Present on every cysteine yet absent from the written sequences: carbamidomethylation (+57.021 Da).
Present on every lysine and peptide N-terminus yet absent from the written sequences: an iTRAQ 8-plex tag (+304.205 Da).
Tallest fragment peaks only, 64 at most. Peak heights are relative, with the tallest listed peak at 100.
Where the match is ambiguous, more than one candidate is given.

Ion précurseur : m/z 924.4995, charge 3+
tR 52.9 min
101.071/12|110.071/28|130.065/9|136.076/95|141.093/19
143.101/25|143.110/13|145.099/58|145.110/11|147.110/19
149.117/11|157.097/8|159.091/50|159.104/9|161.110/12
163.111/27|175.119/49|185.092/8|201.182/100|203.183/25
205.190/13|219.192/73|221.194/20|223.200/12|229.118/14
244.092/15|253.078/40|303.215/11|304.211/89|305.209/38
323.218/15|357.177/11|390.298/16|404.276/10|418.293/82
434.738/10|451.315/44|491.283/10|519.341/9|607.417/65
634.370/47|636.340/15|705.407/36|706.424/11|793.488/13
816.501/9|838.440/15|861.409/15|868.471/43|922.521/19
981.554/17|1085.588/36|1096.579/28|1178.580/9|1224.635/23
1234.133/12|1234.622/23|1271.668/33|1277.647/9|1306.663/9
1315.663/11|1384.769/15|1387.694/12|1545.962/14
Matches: {"ITDAYLDQYLWYEADKR": "90%"}
PTMs: only the fixed ones; Monoisotopic mass: 2770.4428 Da; Precursor mass error: +12.2 ppm; Share of listed intensity explained: 53%; Protein match: Pre-mRNA-processing-splicing factor 8 (C7M84_019364, A0A3R7NNY0); Protein's organism: Penaeus vannamei; Order not fixed by the main ion series: A14-D15
Peak annotations: 101.071 is Imm-Q, 136.076 is Imm-Y, 159.091 is Imm-W, 175.119 is y1, 229.118 is LD internal, 244.092 is DQ internal, 304.211 is y2 2+, 305.209 is whole tag, 357.177 is LDQ internal, 390.298 is a1, 418.293 is b1, 519.341 is b2, 607.417 is y2, 634.370 is b3, 636.340 is y7 2+, 705.407 is b4, 793.488 is y4, 838.440 is y10 2+, 868.471 is b5, 922.521 is y5, 981.554 is b6, 1085.588 is y6, 1096.579 is b7, 1224.635 is b8, 1271.668 is y7, 1387.694 is b9

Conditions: Biological source: Penaeus vannamei. Recorded for this sample: material: hepatopancreas; treatment: white spot syndrome virus infection; time: 12 h post infection. The digest was prepared with trypsin. Mass spectrometer used: Q Exactive HF.